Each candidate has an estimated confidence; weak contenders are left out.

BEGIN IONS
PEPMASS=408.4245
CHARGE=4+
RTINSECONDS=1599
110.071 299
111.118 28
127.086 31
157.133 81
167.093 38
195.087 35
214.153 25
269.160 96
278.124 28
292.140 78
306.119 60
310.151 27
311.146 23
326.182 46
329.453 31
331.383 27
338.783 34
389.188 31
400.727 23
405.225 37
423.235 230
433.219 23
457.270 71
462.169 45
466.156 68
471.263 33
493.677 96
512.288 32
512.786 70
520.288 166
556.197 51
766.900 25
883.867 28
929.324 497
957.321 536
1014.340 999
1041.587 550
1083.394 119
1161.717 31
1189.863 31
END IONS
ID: [Gln->pyro-Glu]-QGHC[Carbamidomethyl]C[Carbamidomethyl]HGHGPPPGHL [secure, 99%]
Modified residues: cyclisation to pyroglutamate on the N-terminus, carbamidomethylation on C4 and carbamidomethylation on C5
Matched intensity: 68%
Bonds covered: 7 of 14
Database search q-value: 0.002
Order not shown by the fragments: Q1-H3, C4-H8, H14-L15
Matched peaks: b9 1014.340, b8 957.321, a8 929.324, H immonium 110.071, y4 423.235, y5 520.288, y2 269.160, HGP internal 292.140, b3 306.119, b10^2 556.197, y3 326.182, GH-CO internal 167.093, y4-H2O 405.225, GH internal 195.087, b9^3 338.783, a3 278.124

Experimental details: Material from Homo sapiens was analysed. The peptides went into the measurement without being digested by a protease. The instrument was Q Exactive.